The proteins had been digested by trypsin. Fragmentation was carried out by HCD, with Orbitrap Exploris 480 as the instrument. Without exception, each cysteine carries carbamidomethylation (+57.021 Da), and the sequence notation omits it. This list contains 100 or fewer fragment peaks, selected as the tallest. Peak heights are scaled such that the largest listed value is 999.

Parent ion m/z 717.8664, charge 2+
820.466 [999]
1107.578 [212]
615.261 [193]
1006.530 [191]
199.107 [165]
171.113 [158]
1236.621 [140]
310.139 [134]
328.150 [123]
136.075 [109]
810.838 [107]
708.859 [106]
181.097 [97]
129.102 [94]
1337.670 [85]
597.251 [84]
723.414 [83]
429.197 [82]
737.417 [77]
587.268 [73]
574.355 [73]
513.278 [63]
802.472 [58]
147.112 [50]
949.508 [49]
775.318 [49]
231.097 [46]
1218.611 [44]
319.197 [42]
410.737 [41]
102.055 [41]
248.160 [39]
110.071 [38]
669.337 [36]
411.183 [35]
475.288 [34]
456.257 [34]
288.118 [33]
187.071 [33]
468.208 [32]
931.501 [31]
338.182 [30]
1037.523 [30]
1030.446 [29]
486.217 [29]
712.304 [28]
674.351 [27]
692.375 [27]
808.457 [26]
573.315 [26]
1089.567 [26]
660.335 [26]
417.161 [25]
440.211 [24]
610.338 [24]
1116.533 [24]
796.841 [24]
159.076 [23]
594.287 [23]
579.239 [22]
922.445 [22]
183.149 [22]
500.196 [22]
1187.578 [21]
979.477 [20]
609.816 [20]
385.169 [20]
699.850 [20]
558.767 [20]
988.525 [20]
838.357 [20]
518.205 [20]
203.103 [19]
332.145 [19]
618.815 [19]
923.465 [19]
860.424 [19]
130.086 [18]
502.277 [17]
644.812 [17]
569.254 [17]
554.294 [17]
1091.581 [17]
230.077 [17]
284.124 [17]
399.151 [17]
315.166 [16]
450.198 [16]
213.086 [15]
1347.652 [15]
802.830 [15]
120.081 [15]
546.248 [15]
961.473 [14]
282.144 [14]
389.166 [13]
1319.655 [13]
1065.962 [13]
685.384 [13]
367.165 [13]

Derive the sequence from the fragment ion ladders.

The precursor ion (m/z 717.8664, charge 2+) has a neutral mass of 1433.718 Da.

y ladder as read from the C-terminus, with water plus a proton (19.018) as the base:
y1 147.112: +128.094 = K
y2 248.160: +101.048 = T
y3 319.197: +71.037 = A
y4 456.257: +137.060 = H
y5 513.278: +57.021 = G
y7 723.414: +210.136 = a gap that fits L/I + P (order open)
y8 820.466: +97.052 = P
y9 949.508: +129.042 = E
y10 1006.530: +57.022 = G
y11 1107.578: +101.048 = T
y12 1236.621: +129.043 = E
y13 1337.670: +101.049 = T
Whole peptide (MH+) minus the last y ion: 97.06 = P

b ions read from the N-terminal end; the starting point is a proton (1.007):
b2 199.107: +198.100 = a gap that fits P + T (order open)
b3 328.150: +129.043 = E
b4 429.197: +101.047 = T
b5 486.217: +57.020 = G
b6 615.261: +129.044 = E
b? 922.445: +307.184 = an unassigned stretch
b? 979.477: +57.032 = G
b? 1116.533: +137.056 = H
b? 1187.578: +71.045 = A
Gap between the last b ion and the whole peptide (MH+, less water): 229.14 = a gap that fits K + T (order open)

Combined: PTETGEP[210.136]GHATK. These steps give only the mass of each gap.

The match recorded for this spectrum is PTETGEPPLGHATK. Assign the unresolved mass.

210.136 Da is PL, whose residues add up to 210.137.
Its calculated mass is 1433.715 Da, and the precursor gives 1433.718.

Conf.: firm, 99%
Fragment ions: 820.466 is y8; 1107.578 is y11; 615.261 is b6; 1006.530 is y10; 199.107 is b2; 171.113 is a2; 1236.621 is y12; 310.139 is b3-H2O; 328.150 is b3; 708.859 is prec-H2O++; 181.097 is b2-H2O; 129.102 is y1-H2O; 1337.670 is y13; 597.251 is b6-H2O; 723.414 is y7; 429.197 is b4; 587.268 is a6; 513.278 is y5; 147.112 is y1; 949.508 is y9; 231.097 is internal TE; 1218.611 is y12-H2O; 319.197 is y3; 410.737 is y8++; 102.055 is imm. E; 248.160 is y2; 110.071 is imm. H; 669.337 is y13++; 411.183 is b4-H2O; 456.257 is y4; 288.118 is internal ETG; 187.071 is internal GE; 468.208 is b5-H2O; 931.501 is y9-H2O; 486.217 is b5; 573.315 is internal PPLGHA; 1089.567 is y11-H2O; 660.335 is y13-H2O++; 417.161 is internal ETGE; 1116.533 is b11; 159.076 is internal TG; 594.287 is b12++; 922.445 is b9; 1187.578 is b12; 979.477 is b10; 385.169 is internal TGEP; 558.767 is b11++; 988.525 is y10-H2O; 203.103 is internal TE-CO; 332.145 is internal TET; 618.815 is y12++; 130.086 is y1-NH3; 502.277 is internal PPLGH; 644.812 is b13++; 554.294 is y11++; 284.124 is internal GEP; 213.086 is internal TE-H2O; 389.166 is internal TETG; 1319.655 is y13-H2O